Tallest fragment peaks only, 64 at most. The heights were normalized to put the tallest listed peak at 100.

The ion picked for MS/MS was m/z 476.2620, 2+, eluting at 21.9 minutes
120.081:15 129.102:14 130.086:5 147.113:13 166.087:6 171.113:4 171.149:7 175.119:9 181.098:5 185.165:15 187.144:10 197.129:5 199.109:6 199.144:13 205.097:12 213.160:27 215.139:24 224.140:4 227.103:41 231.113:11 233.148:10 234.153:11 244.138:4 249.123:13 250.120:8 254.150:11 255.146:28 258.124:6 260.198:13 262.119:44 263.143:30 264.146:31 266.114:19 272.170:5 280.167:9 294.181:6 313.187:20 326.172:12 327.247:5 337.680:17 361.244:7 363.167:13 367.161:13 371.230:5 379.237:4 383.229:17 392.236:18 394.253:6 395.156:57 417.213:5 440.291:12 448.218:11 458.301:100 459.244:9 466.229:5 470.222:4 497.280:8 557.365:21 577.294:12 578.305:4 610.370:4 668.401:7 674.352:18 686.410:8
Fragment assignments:
ion	m/z
y1	147.113
y2	260.198
y3	361.244
y4	458.301
y5	557.365
y6	686.410
y7++	392.236
b3	266.114
b4	395.156
y1-H2O	129.102
y1-NH3	130.086
y4-H2O	440.291
y6-H2O	668.401
y7-H2O++	383.229
a4	367.161
int(PEV)	326.172
Rank 1: (pyro)-QGPEVPTLK [0.99]
Molecular formula: C43H70N10O14
Mass error: +2.3 ppm
Explained intensity: 37%
Backbone bonds with an ion: 7 of 8
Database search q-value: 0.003
Protein: Putative adenylylsulfate reductase-associated electron transfer protein QmoB (SAMN02745219_03060, A0A1M6L585)
Protein positions: 446-454

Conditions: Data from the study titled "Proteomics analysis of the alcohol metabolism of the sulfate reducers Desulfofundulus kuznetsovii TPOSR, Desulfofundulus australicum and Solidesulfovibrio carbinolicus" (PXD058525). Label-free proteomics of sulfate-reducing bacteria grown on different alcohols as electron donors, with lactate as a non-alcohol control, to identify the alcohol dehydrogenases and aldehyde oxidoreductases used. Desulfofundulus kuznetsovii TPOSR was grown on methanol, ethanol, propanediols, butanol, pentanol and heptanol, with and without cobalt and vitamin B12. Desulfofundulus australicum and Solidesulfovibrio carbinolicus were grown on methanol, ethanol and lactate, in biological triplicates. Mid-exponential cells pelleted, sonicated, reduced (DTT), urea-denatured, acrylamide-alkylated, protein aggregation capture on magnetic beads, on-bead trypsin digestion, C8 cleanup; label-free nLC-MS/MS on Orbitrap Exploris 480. Conditions of this sample: organism: Desulfofundulus kuznetsovii; strain: TPOSR; material: cells; genotype: wild type; treatment: electron donor: butanol; dose: 5 mM; medium: sulfate basal medium with cobalt and vitamin B12; time: mid-exponential phase; setting: 55 °C. The proteins had been digested by trypsin. Spectra from Orbitrap Exploris 480, fragmentation method HCD.